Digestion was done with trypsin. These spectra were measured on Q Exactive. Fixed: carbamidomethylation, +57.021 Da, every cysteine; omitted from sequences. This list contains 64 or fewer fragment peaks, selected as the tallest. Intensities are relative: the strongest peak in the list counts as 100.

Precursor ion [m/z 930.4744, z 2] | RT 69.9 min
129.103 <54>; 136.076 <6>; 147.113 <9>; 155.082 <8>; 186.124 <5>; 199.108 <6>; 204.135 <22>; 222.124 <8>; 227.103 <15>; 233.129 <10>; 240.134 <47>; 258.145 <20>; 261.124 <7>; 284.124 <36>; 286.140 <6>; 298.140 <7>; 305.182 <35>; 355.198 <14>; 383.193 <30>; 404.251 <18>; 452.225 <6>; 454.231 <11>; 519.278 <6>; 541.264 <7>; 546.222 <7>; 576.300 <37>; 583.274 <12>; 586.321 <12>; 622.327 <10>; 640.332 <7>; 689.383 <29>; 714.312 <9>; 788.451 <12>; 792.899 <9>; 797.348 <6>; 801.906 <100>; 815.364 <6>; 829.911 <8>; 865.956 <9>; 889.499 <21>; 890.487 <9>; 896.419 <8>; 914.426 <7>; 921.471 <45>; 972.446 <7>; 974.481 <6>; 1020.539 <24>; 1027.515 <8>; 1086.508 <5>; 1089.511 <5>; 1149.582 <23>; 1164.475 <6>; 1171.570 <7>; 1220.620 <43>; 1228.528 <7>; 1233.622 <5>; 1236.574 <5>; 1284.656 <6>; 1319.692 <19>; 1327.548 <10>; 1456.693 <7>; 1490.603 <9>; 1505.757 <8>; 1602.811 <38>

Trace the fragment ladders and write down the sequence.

Neutral mass 1858.934 Da (precursor m/z 930.4744, 2+).

y ladder, starting at 19.018 for water plus a proton, read from the C-terminus:
y1 147.113: +128.095 = K
y2 204.135: +57.022 = G
y3 305.182: +101.047 = T
y4 404.251: +99.069 = V
y5 519.278: +115.027 = D
y6 576.300: +57.022 = G
y7 689.383: +113.083 = L/I
y8 788.451: +99.068 = V
y9 889.499: +101.048 = T
y10 1020.539: +131.040 = M
y11 1149.582: +129.043 = E
y12 1220.620: +71.038 = A
y13 1319.692: +99.072 = V
y(n) 1505.757: +186.065 = possibly W, or A + D, or E + G (order not shown)
y(n) 1602.811: +97.054 = P
Taking the last y ion from MH+ leaves 257.13 = possibly A + W, or E + K, or R + T (order not shown)

b series | from N-terminus | start H+ (1.007):
b2 258.145: +257.138 = possibly E + K, or R + T (order not shown)
b3 355.198: +97.053 = P
b(n) 541.264: +186.066 = possibly W, or A + D, or E + G (order not shown)
b(n) 640.332: +99.068 = V
b(n) 1171.570: +531.238 = an unread stretch
b(n) 1284.656: +113.086 = L/I
b(n) 1456.693: +172.037 = possibly D + G (order not shown)

The steps fix <gap 257.138>P<gap 186.066>VAEMTVLGDVTGK, where a mass stands for residues that they leave open. Each L may be isoleucine.

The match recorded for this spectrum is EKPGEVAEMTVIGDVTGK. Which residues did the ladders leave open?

The gap of 257.138 is EK, calculated 257.138.
The gap of 186.066 is GE, calculated 186.064.
Its calculated mass is 1858.935 Da, and the precursor gives 1858.934.

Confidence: confident
Ion assignments:
y1	147.113
y2	204.135
y3	305.182
y4	404.251
y5	519.278
y6	576.300
y7	689.383
y8	788.451
y9	889.499
y10	1020.539
y11	1149.582
y12	1220.620
y13	1319.692
y15	1505.757
y16	1602.811
y16 2+	801.906
y17 2+	865.956
b2	258.145
b3	355.198
b5	541.264
b6	640.332
b11	1171.570
b12	1284.656
b14	1456.693
y1-H2O	129.103
y2-H2O	186.124
y16-H2O 2+	792.899
b2-H2O	240.134
p-H2O 2+	921.471
internal PG	155.082
internal PGE	284.124
internal GEV	286.140
internal PGEV	383.193
internal PGEVA	454.231
internal PGEVAE	583.274